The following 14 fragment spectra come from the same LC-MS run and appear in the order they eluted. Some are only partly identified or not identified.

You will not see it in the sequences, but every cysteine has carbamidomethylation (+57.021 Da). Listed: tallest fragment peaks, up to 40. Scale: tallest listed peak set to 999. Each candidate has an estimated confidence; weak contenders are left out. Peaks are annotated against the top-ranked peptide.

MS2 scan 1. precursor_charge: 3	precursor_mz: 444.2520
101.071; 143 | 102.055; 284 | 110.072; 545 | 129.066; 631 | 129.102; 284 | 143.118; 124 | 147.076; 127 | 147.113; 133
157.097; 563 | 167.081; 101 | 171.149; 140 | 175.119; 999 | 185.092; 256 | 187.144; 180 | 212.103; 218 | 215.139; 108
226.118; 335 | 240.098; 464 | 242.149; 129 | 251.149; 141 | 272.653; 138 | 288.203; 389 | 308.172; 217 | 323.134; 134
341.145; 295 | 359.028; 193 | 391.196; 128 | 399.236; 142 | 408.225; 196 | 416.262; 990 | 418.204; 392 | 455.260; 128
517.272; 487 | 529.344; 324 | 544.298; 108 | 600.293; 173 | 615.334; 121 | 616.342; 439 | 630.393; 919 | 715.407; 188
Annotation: {"110.072": "immonium H", "175.119": "y1+", "251.149": "b2+", "272.653": "b5++", "308.172": "b3+", "418.204": "y4+", "517.272": "y5+", "544.298": "b5+", "615.334": "b6+", "616.342": "y6+", "715.407": "y7+"}
Match: LHGVHAVVVGADR at M+1
Confidence: very high, 99%
Alternative assignments: nothing close
Bonds covered: 8 of 12; Order taken from the database: L1-H2, V4-H5, G10-D12

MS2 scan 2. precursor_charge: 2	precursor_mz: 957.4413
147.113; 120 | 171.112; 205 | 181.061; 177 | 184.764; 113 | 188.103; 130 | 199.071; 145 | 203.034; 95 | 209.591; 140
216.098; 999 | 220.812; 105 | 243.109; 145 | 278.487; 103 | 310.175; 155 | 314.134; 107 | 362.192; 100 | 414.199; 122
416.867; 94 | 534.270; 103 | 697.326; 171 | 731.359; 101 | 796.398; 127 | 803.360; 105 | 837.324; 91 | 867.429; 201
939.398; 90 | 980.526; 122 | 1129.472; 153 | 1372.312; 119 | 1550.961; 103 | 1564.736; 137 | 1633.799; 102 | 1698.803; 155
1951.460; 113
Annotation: {"147.113": "y1+", "171.112": "internal-AV", "188.103": "a2+", "199.071": "b2-NH3+", "216.098": "b2+", "310.175": "y2+", "314.134": "internal-PTD", "414.199": "b4+", "534.270": "y4+", "697.326": "y5+", "796.398": "y6+", "867.429": "y7+", "980.526": "y8+"}
Match: SQPTDQEM[+15.9949]LAVYSHYK at M+1
Confidence: very high, 98%
Alternative assignments: nothing close
Bonds covered: 9 of 15; Order taken from the database: S1-Q2, P3-T4, D5-M8, S13-H14

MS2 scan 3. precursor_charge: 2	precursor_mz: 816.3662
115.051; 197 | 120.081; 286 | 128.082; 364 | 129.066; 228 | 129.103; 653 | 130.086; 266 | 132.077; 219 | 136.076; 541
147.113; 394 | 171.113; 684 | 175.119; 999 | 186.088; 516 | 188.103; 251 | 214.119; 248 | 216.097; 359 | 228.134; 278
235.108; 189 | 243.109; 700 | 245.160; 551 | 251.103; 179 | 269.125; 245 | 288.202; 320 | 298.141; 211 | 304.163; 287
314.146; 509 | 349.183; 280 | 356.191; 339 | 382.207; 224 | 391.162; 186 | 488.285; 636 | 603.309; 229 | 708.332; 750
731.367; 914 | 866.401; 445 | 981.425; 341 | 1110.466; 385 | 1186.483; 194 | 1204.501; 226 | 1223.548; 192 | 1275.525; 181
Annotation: {"120.081": "immonium F", "136.076": "immonium Y", "175.119": "y1+", "251.103": "b2+", "349.183": "y3+", "391.162": "b4-H2O+", "708.332": "y6+", "866.401": "y8+", "981.425": "y9+", "1110.466": "y10+", "1223.548": "y11+"}
Match: YSGTLEDGTPFDSSR
Confidence: very high, 99%
Alternative assignments: nothing close
Bonds covered: 8 of 14; Peptide ends: one end was not made by the enzyme; Order taken from the database: Y1-S2, G3-T4, G8-T9, P10-D12

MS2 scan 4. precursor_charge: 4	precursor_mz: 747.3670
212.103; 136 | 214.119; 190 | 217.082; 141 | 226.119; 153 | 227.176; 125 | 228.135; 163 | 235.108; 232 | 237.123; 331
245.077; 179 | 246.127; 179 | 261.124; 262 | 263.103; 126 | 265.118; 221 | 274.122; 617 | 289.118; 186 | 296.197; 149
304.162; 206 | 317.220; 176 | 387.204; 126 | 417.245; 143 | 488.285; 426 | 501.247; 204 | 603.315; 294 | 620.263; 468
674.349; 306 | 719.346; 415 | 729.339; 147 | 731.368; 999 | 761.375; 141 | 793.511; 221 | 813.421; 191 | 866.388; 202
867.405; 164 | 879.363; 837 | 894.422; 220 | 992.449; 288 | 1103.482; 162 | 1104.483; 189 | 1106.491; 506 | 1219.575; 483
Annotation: {"719.346": "y7+", "793.511": "b8+", "866.388": "y8+"}
Match: RKPGAGIIPEPSN[+0.9840]GLESEADVM[+15.9949]GESGELK at M+2
Confidence: low, 50%
Alternative assignments: nothing close

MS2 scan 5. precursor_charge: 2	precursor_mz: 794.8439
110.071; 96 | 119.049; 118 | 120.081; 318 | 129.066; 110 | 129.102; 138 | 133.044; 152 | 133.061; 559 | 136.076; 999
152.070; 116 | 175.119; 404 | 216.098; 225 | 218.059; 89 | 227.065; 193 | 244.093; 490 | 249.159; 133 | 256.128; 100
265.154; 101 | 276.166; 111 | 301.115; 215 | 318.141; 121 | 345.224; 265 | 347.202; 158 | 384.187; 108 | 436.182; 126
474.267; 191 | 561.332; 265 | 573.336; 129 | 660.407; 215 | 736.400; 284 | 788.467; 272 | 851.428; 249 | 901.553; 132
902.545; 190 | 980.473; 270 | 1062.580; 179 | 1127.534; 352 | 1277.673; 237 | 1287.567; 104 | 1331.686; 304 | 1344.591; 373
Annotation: {"120.081": "immonium F", "133.044": "immonium C(cam)", "136.076": "immonium Y", "175.119": "y1+", "216.098": "a2+", "218.059": "internal-GC", "227.065": "b2-NH3+", "244.093": "b2+", "301.115": "b3+", "345.224": "y3+", "474.267": "y4+", "573.336": "y5+", "736.400": "y6+", "851.428": "y7+", "980.473": "y8+", "1127.534": "y9+", "1287.567": "y10+", "1344.591": "y11+"}
Match: DQGCFEDYVEGLR at M+1
Confidence: very high, 99%
Alternative assignments: nothing close
Bonds covered: 10 of 12; Order taken from the database: D1-Q2, G11-L12

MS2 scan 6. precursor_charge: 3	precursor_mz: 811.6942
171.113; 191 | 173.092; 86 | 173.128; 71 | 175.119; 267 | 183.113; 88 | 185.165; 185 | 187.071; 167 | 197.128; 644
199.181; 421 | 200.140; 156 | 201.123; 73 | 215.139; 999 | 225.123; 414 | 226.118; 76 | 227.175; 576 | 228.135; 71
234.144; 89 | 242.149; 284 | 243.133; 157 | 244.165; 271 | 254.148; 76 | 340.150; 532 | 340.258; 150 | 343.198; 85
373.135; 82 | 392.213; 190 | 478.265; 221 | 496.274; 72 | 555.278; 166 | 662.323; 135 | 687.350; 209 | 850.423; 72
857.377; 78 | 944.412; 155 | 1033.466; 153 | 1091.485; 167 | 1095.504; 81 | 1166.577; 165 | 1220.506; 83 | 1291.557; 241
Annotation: {"215.139": "a2+", "225.123": "b2-H2O+", "234.144": "y2+", "243.133": "b2+", "340.150": "b3-H2O+", "373.135": "internal-DAGE", "392.213": "y4+", "555.278": "y5+", "857.377": "y8+", "944.412": "y9+", "1091.485": "y10+", "1291.557": "y12+"}
Match: EIDAGEFIEHAEFSGNMYGTSK at M+1
Confidence: high, 90%
Alternative assignments: nothing close
Bonds covered: 8 of 21; Order taken from the database: E1-I2, D3-H10, A11-E12, G15-M17, G19-T20, S21-K22

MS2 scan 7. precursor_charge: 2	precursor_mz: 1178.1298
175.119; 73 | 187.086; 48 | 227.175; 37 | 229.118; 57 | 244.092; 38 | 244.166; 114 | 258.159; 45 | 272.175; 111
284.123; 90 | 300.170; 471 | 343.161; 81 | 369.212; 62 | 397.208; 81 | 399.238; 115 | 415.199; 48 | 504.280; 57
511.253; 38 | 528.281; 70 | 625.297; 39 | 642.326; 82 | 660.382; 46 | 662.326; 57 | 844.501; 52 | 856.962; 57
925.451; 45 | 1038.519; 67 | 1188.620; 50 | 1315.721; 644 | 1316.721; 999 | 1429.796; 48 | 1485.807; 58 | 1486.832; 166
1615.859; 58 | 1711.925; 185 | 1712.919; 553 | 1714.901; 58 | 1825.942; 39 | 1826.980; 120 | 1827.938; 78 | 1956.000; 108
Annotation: {"229.118": "internal-VE", "244.092": "internal-EN", "244.166": "y2+", "272.175": "a2+", "284.123": "internal-PEG", "300.170": "b2+", "343.161": "internal-VEN", "369.212": "internal-GIPT", "397.208": "internal-PEGI", "399.238": "b3+", "415.199": "internal-WVE", "504.280": "y4+", "528.281": "b4+", "625.297": "b5-NH3+", "642.326": "b5+", "660.382": "y5+", "844.501": "y7+", "925.451": "b8+", "1038.519": "b9+", "1315.721": "y11+", "1316.721": "y11+ isotope", "1485.807": "y13+", "1711.925": "y15+", "1712.919": "y15+ isotope", "1825.942": "y16+"}
Match: LWVENPEGIPTCLALRPYPK at M+2
Confidence: very high, 99%
Alternative assignments: nothing close
Bonds covered: 11 of 19; Order taken from the database: L1-W2, P6-E7, P10-L13, A14-L15, P17-Y18, P19-K20

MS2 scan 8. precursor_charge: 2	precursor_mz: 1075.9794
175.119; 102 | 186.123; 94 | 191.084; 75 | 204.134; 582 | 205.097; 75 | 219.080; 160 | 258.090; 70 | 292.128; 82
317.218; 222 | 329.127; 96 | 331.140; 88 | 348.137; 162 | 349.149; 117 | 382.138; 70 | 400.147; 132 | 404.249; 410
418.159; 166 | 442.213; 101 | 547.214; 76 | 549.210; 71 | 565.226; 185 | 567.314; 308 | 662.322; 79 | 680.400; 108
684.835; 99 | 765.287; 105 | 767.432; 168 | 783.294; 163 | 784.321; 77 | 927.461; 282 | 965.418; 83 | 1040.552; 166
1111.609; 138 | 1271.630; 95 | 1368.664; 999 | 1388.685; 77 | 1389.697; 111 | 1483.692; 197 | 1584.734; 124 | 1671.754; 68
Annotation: {"186.123": "y2-H2O+", "191.084": "a2+", "204.134": "y2+", "205.097": "internal-FG", "219.080": "b2+", "258.090": "internal-PC", "292.128": "internal-SFG", "317.218": "y3+", "329.127": "internal-PCA", "348.137": "b3-H2O+", "349.149": "internal-SFGG", "404.249": "y4+", "442.213": "internal-PCAL", "549.210": "b6-H2O+", "567.314": "y5+", "680.400": "y6+", "684.835": "y12++", "765.287": "b8-H2O+", "767.432": "y7+", "783.294": "b8+", "927.461": "y8+", "1040.552": "y9+", "1368.664": "y12+", "1483.692": "y13+", "1584.734": "y14+", "1671.754": "y15+"}
Match: MSFGGSTDPCALCSLYSIGK
Confidence: very high, 99%
Alternative assignments: nothing close
Bonds covered: 13 of 19; Peptide ends: one end was not made by the enzyme; Order taken from the database: M1-S2, F3-G5, P9-A11, G19-K20

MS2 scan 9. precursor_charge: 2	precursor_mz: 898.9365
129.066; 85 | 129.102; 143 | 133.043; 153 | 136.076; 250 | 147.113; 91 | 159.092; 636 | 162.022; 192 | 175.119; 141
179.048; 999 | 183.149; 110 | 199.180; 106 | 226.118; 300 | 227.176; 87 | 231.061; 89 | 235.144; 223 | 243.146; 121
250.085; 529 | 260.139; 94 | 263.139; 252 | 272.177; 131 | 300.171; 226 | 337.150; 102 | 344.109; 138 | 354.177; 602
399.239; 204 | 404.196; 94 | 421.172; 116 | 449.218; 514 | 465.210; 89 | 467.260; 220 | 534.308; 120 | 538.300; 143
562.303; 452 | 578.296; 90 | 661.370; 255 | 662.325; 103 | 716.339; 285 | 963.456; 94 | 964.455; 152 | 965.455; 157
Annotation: {"133.043": "immonium C(cam)", "136.076": "immonium Y", "159.092": "immonium W", "179.048": "y1+", "226.118": "internal-QP", "235.144": "a2+", "250.085": "y2+", "263.139": "b2+", "272.177": "internal-WL-CO", "300.171": "internal-WL", "354.177": "internal-QPQ", "399.239": "internal-VWL", "421.172": "internal-YEQ", "449.218": "b3+", "467.260": "internal-PQQL", "534.308": "a4+", "538.300": "internal-PQQLA", "562.303": "b4+", "661.370": "b5+", "716.339": "y6+"}
Match: YVWLVYEQPQQLAC
Confidence: very high, 99%
Alternative assignments: nothing close
Bonds covered: 7 of 13; Peptide ends: one end was not made by the enzyme; Order taken from the database: Y1-V2, Y6-Q8, P9-L12

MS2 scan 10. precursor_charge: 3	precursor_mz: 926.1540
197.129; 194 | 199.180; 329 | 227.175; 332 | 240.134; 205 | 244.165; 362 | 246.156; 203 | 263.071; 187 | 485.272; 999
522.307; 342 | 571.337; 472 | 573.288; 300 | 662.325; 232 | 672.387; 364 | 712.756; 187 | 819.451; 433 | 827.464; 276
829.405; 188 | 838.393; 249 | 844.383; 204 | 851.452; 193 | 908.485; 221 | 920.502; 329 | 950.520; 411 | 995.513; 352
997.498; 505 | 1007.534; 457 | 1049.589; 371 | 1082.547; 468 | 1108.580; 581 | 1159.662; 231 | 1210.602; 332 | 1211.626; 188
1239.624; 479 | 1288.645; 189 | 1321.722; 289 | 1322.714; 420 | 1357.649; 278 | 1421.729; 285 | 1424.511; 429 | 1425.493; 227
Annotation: {"197.129": "b2+", "246.156": "y2+", "522.307": "y4+", "851.452": "b8+", "908.485": "y8+", "950.520": "b9+", "995.513": "y9+", "997.498": "y19-H2O++", "1049.589": "b10+", "1082.547": "y10+", "1210.602": "y11+", "1357.649": "y12+"}
Match: VPPEIIDSVVVGNVM[+15.9949]QSSSDAIYIAR at M+1
Confidence: high, 85%
Alternative assignments: nothing close
Bonds covered: 11 of 25; Order taken from the database: V1-P2, P3-S8, V11-V14, S19-I22, Y23-I24, A25-R26

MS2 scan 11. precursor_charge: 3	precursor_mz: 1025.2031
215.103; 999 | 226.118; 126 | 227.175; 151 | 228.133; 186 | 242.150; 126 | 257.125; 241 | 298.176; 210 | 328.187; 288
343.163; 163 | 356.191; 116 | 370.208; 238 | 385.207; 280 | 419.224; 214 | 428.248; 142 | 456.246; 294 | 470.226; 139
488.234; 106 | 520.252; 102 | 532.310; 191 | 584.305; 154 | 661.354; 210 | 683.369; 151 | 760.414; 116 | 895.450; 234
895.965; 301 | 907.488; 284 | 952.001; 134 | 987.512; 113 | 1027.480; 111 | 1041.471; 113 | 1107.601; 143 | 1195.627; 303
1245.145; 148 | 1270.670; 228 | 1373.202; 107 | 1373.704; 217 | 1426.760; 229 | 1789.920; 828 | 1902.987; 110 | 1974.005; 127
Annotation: {"215.103": "b2+", "228.133": "internal-QV", "242.150": "internal-LGA", "257.125": "internal-GAQ", "328.187": "b3+", "356.191": "internal-GAQV", "370.208": "internal-LGAQ", "385.207": "b4+", "419.224": "y4+", "428.248": "a5+", "456.246": "b5+", "520.252": "internal-PEHGV", "532.310": "y5+", "584.305": "b6+", "661.354": "y6+", "683.369": "b7+", "760.414": "y7+", "895.450": "y16++", "907.488": "y8+", "952.001": "y17++", "987.512": "y18++", "1107.601": "y10+", "1195.627": "y22++", "1245.145": "y23++", "1270.670": "y11+", "1373.202": "y26++", "1373.704": "y26++ isotope", "1426.760": "y13+", "1789.920": "y16+", "1902.987": "y17+", "1974.005": "y18+"}
Match: DVLGAQVSETVALPEHGVYTVFVELGNTK at M+1
Confidence: very high, 99%
Alternative assignments: nothing close
Bonds covered: 17 of 28; Order taken from the database: D1-V2, S8-V11, P14-H16, G17-V18, T20-V21, G26-K29

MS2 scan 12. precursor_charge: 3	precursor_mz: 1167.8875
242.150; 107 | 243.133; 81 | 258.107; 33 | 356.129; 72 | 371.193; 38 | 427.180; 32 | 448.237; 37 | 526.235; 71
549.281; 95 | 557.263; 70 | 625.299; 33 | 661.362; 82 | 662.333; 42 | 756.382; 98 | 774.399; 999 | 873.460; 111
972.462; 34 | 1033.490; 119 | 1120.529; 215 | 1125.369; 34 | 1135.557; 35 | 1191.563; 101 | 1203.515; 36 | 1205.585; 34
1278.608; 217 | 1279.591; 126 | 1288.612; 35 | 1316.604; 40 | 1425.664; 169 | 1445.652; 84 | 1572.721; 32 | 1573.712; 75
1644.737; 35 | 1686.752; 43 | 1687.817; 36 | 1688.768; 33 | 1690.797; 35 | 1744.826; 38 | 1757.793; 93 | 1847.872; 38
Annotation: {"242.150": "b3+", "243.133": "internal-IE", "258.107": "internal-EQ", "371.193": "b4+", "448.237": "y4+", "549.281": "y5+", "557.263": "b5+", "756.382": "y8-H2O+", "774.399": "y8+", "873.460": "y9+", "1033.490": "y10+", "1120.529": "y11+", "1191.563": "y12+", "1203.515": "b12+", "1278.608": "y13+", "1288.612": "a13+", "1316.604": "b13+", "1425.664": "y14+", "1445.652": "b14+", "1572.721": "y15+", "1573.712": "b15+", "1644.737": "b16+", "1686.752": "y16+", "1757.793": "y17+"}
Match: GAIEWDGKDSGSIEQAVANFFSASCVPGATTEAK at M+1
Confidence: very high, 99%
Alternative assignments: nothing close
Bonds covered: 20 of 33; Order taken from the database: G1-I3, D6-S12, P27-A29, T31-K34

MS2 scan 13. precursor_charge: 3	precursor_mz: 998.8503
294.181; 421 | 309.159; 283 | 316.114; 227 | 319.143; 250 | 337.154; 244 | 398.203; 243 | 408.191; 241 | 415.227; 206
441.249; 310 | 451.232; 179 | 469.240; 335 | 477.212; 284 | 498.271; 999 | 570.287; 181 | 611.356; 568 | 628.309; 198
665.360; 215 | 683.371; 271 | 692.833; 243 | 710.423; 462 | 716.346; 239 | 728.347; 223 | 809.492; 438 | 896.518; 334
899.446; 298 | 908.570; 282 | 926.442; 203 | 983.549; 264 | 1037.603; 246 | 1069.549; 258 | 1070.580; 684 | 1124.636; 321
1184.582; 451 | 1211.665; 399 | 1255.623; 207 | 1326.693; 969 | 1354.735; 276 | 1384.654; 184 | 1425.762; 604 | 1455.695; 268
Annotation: {"294.181": "y2+", "309.159": "b4-H2O+", "316.114": "internal-DAE", "398.203": "b5+", "441.249": "y3+", "451.232": "b6-H2O+", "469.240": "b6+", "498.271": "y4+", "570.287": "b7+", "611.356": "y5+", "665.360": "b8-H2O+", "683.371": "b8+", "710.423": "y6+", "809.492": "y7+", "899.446": "b10+", "1037.603": "y9+", "1069.549": "b12+", "1124.636": "y10+", "1184.582": "b13+", "1211.665": "y11+", "1255.623": "b14+", "1326.693": "y12+", "1384.654": "b15+", "1425.762": "y13+", "1455.695": "b16+"}
Match: TGPAAATLTDVADAEALVDSSEVVVIGFFK at M+1
Confidence: very high, 99%
Alternative assignments: nothing close
Bonds covered: 21 of 29; Order taken from the database: T1-A5, T9-D10, V11-A12, E22-V23, F29-K30

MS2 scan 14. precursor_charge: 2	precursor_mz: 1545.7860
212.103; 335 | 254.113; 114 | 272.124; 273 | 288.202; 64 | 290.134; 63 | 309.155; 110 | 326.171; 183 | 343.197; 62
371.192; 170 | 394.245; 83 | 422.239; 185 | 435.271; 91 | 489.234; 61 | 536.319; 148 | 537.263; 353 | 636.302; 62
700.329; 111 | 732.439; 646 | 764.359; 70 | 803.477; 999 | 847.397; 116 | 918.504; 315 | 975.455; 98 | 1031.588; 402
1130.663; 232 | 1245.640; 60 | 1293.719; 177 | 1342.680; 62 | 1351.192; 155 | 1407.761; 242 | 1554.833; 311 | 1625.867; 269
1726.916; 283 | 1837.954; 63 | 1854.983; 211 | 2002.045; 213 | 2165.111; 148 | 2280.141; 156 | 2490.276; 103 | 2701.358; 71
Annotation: {"212.103": "internal-PN", "272.124": "b3-H2O+", "288.202": "y2+", "290.134": "b3+", "309.155": "internal-PNP", "326.171": "internal-PID", "371.192": "b4-H2O+", "422.239": "internal-PNPI", "435.271": "y3+", "489.234": "internal-PIDY", "536.319": "y4+", "537.263": "internal-PNPID", "636.302": "internal-PIDYF", "700.329": "internal-PNPIDY", "732.439": "y6+", "764.359": "internal-PIDYFQ", "803.477": "y7+", "918.504": "y8+", "1031.588": "y9+", "1130.663": "y10+", "1245.640": "y21++", "1293.719": "y11+", "1342.680": "y23-NH3++", "1351.192": "y23++", "1407.761": "y12+", "1554.833": "y13+", "1625.867": "y14+", "1726.916": "y15+", "1837.954": "y16-NH3+", "1854.983": "y16+", "2002.045": "y17+", "2165.111": "y18+", "2280.141": "y19+", "2490.276": "y21+", "2701.358": "y23+"}
Match: TTSVPNPIDYFQTAFNYVLDAPVTFIR at M+1
Confidence: very high, 99%
Alternative assignments: nothing close
Bonds covered: 20 of 26; Order taken from the database: T1-S3, P5-N6, P7-I8, P22-V23, I26-R27

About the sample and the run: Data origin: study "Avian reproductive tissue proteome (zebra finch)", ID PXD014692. The material is from Taeniopygia guttata. The study characterises the germline-restricted chromosome (GRC) of the zebra finch and tests whether GRC-linked gene paralogs are translated. Testes from seven males and ovaries from two females were analysed by gel-fractionated shotgun proteomics, searching for peptides specific to GRC-linked versus autosomal paralogs. Recorded for this sample: run type: fraction series; extract: RIPA buffer protein extract, SDS-PAGE in-gel tryptic digest. Proteins were digested with trypsin. Data were collected with HCD fragmentation on Q Exactive.